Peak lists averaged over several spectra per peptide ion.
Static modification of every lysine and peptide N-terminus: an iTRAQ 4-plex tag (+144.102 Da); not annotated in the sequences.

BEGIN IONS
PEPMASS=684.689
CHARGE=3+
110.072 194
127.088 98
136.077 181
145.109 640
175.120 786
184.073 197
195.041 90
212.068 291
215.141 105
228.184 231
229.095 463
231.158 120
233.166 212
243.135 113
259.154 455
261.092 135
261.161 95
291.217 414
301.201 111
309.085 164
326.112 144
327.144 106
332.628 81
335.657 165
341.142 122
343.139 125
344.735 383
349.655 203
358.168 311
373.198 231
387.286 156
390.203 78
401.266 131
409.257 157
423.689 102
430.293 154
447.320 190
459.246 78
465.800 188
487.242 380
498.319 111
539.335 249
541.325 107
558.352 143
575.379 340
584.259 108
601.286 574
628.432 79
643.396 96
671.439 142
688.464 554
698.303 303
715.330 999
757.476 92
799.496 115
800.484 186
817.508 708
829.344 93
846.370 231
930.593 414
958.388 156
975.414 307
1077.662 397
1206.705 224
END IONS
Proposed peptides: {"NNNNNMEFIEIQKR": "99%"}
Mods: only the fixed ones | Residues whose order the peaks leave open: none
Explained peaks:
145.109 → intact tag
175.120 → y1
215.141 → int. IE-28
229.095 → int. NN
231.158 → a1
233.166 → int. FI-28
243.135 → int. IE
259.154 → b1
261.092 → int. ME
261.161 → int. FI
343.139 → int. NNN
344.735 → y4^2+
373.198 → b2
390.203 → int. EFI
401.266 → int. QK
409.257 → y5^2+
430.293 → y2-17
447.320 → y2
459.246 → a3
465.800 → y6^2+
487.242 → b3
539.335 → y7^2+
558.352 → y3-17
575.379 → y3
584.259 → b4-17
601.286 → b4
643.396 → int. EIQK
671.439 → y4-17
688.464 → y4
698.303 → b5-17
715.330 → b5
799.496 → y5-18
800.484 → y5-17
817.508 → y5
829.344 → b6-17
846.370 → b6
930.593 → y6
958.388 → b7-17
975.414 → b7
1077.662 → y7
1206.705 → y8

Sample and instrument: The sample was obtained from Plasmodium falciparum. Fragmentation = HCD.